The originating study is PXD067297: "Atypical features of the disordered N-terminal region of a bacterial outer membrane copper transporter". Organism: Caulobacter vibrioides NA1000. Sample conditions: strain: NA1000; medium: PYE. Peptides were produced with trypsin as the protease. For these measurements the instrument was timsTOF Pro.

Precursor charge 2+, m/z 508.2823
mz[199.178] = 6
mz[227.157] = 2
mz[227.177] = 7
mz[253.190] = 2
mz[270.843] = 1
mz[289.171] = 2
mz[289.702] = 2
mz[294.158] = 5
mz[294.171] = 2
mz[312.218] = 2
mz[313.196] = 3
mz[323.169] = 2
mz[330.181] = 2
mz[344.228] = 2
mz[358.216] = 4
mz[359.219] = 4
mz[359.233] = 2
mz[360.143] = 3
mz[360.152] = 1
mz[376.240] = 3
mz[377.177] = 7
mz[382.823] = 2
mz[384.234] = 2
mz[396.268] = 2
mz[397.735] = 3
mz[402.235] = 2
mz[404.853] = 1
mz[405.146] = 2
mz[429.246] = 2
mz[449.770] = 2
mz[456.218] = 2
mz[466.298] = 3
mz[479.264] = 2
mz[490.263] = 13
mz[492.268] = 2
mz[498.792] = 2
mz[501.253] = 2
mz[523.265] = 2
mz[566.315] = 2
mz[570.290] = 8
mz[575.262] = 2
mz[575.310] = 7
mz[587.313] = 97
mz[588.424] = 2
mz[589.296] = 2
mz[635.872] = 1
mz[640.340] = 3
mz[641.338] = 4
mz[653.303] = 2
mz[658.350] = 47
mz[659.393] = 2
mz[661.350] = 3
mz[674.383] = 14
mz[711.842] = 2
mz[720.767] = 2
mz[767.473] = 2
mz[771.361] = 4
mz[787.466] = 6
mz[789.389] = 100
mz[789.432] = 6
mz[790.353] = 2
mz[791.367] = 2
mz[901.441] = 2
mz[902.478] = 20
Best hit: LLMAPISDR (prob. 0.99)
Calculated monoisotopic mass: 1014.5532 Da
Intensity explained: 70%
Bonds covered: 6 of 8
Cleavage: one end was not made by the enzyme
Residues the ladder does not order: S7-R9
Peaks accounted for: {"y3": 377.177, "y4": 490.263, "y5": 587.313, "y5(2+)": 294.158, "y6": 658.350, "y7": 789.389, "y8": 902.478, "b2": 227.177, "b3": 358.216, "b4": 429.246, "y3-NH3": 360.152, "y5-NH3": 570.290, "y6-H2O": 640.340, "a2": 199.178}